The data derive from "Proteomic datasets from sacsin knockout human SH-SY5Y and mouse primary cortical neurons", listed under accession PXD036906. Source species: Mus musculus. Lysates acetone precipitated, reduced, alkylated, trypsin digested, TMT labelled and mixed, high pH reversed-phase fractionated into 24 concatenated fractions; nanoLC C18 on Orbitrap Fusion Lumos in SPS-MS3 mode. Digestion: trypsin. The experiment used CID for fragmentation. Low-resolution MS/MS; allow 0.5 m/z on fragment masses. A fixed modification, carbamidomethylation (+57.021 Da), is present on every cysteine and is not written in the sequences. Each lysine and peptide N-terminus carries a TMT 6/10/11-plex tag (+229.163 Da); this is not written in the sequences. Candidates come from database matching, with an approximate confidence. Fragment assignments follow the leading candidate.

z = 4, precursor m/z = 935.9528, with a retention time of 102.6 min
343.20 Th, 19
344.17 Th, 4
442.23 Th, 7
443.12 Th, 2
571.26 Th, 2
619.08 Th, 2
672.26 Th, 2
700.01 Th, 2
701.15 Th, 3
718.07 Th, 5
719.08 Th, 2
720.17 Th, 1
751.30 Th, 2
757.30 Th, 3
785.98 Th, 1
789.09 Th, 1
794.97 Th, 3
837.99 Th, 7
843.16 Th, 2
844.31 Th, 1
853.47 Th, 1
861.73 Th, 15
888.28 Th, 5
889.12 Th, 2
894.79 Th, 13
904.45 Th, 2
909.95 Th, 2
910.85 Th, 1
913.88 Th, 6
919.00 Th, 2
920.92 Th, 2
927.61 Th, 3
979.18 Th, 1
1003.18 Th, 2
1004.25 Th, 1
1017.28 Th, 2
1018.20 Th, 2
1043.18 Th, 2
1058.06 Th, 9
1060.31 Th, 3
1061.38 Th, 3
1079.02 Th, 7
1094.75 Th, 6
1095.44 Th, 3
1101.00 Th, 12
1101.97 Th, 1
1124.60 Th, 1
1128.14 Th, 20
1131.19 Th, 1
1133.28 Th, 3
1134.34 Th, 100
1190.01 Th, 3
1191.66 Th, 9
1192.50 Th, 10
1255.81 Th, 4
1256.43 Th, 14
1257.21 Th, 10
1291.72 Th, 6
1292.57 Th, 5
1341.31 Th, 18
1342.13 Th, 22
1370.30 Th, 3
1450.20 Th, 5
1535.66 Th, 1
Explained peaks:
- 343.20: y3
- 442.23: y4
- 1060.31: y10
- 1133.28: y30+++
- 1095.44: b7
- 1191.66: b18++
- 1256.43: b19++
- 1291.72: b20++
- 1341.31: b21++
- 1192.50: b8-H2O
- 443.12: y4 isotope
Best match: NYMVQTEDQYGFIHEALLEAVGCGNTEVPAR - firm, 99%
PTMs: only the fixed ones; Calculated monoisotopic mass: 3739.7813 Da; Precursor error: +0.2 ppm; Intensity explained: 23%; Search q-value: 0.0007; Protein match: Receptor-type tyrosine-protein phosphatase S (Ptprs, B0V2N1); Position in protein: 1588-1618; Taxon: Mus musculus; Precursor neutral mass: 3739.782 Da